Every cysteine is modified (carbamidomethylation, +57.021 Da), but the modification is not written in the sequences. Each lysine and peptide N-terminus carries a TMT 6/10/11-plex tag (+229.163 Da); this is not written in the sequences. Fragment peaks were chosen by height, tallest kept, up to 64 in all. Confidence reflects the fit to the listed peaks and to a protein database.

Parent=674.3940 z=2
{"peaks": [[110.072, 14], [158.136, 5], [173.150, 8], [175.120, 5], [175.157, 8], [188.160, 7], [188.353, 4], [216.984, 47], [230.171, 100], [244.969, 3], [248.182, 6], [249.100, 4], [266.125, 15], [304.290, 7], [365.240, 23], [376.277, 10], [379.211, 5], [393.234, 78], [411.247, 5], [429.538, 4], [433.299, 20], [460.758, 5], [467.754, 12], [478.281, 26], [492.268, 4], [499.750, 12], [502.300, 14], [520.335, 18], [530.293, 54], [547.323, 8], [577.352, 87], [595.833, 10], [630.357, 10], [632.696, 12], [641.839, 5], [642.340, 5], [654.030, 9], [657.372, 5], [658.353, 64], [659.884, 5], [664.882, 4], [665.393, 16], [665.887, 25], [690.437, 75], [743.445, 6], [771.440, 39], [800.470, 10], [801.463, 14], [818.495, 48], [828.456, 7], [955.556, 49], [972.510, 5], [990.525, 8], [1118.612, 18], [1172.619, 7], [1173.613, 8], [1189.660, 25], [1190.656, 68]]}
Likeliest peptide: YHQIGSGK
ID confidence: very strong
Alternative assignments: none found
Modified residues: only the fixed ones
Molecular formula: C55[13C]8H100N14[15N]2O16
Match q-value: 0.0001
Protein: Heterogeneous nuclear ribonucleoprotein D-like (Hnrnpdl, Q3SWU3)
Residues: 198-205
Species: Rattus norvegicus
Precursor neutral mass: 1346.773 Da
What each peak is: 110.072 = imm(H); 230.171 = tag ion; 266.125 = int(HQ); 365.240 = a1; 376.277 = y1; 379.211 = int(HQI); 393.234 = b1; 433.299 = y2; 478.281 = y7²⁺; 502.300 = a2; 520.335 = y3; 530.293 = b2; 577.352 = y4; 630.357 = a3; 658.353 = b3; 665.393 = prec-H2O²⁺; 665.887 = prec-NH3²⁺; 690.437 = y5; 743.445 = a4; 771.440 = b4; 801.463 = y6-NH3; 818.495 = y6; 828.456 = b5; 955.556 = y7; 972.510 = b7

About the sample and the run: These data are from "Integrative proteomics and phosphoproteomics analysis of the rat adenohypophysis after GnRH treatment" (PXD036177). This one is from Rattus norvegicus. For digestion, trypsin was used. Acquisition: HCD on Q Exactive HF.